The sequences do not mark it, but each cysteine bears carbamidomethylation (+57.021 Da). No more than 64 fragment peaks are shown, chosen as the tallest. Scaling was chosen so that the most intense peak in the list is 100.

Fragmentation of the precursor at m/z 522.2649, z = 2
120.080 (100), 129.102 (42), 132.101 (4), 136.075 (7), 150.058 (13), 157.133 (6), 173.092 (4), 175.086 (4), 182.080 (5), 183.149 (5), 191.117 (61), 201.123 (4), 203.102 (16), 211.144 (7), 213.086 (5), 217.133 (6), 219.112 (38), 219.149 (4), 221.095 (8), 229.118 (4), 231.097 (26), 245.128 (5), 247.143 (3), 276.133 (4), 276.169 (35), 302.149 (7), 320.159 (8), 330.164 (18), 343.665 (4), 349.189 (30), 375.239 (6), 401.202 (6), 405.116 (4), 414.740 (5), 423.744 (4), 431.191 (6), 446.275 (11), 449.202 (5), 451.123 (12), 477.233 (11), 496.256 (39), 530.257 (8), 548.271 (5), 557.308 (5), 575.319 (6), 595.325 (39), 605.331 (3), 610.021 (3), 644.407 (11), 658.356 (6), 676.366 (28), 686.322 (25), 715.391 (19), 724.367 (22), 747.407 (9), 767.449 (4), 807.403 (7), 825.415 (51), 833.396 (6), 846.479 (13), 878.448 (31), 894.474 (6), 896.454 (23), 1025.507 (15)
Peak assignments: 150.06 [y1], 221.10 [y2], 349.19 [y3], 496.26 [y4], 595.33 [y5], 724.37 [y6], 825.42 [y7], 896.45 [y8], 219.11 [b2], 320.16 [b3], 449.20 [b4], 548.27 [b5], 894.47 [b8], 807.40 [y7-H2O], 878.45 [y8-H2O], 302.15 [b3-H2O], 431.19 [b4-H2O], 530.26 [b5-H2O], 191.12 [a2], 173.09 [int AT], 201.12 [int EV-CO], 203.10 [int TE-CO], 213.09 [int TE-H2O], 219.15 [int VF-CO], 229.12 [int EV], 231.10 [int TE], 247.14 [int VF], 276.17 [int FK], 330.16 [int TEV], 375.24 [int VFK], 401.20 [int ATEV], 446.28 [int VFKA], 477.23 [int TEVF], 120.08 [F immonium]
Peptide: FATEVFKAM
Estimated probability: 99%
Alternatives: none
Mods: none
Molecular formula: C49H74N10O13S
Theoretical neutral mass: 1042.5158 Da
Precursor mass error: -0.5 ppm
Explained intensity: 71%
Cleavages seen: 8 of 8
Protein match: Dihydropyrimidine dehydrogenase [NADP(+)] (DPYD, Q12882)
Position in protein: 158-166
Measured neutral mass: 1042.515 Da
Order not fixed by the main ion series: none

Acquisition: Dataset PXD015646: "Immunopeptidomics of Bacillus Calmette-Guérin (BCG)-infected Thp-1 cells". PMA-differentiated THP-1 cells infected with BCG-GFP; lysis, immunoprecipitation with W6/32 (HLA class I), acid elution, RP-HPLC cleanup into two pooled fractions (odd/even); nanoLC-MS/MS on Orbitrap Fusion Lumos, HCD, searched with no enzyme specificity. Conditions of this sample: organism: Homo sapiens infected with Mycobacterium bovis BCG; strain: THP-1; material: macrophage-like cells (PMA-differentiated); treatment: infection with BCG-GFP; extract: HLA class I-bound peptides (W6/32 immunoprecipitation); fraction: pooled odd HPLC fractions. The peptides were analyzed without enzymatic digestion. Spectra from Orbitrap Fusion Lumos.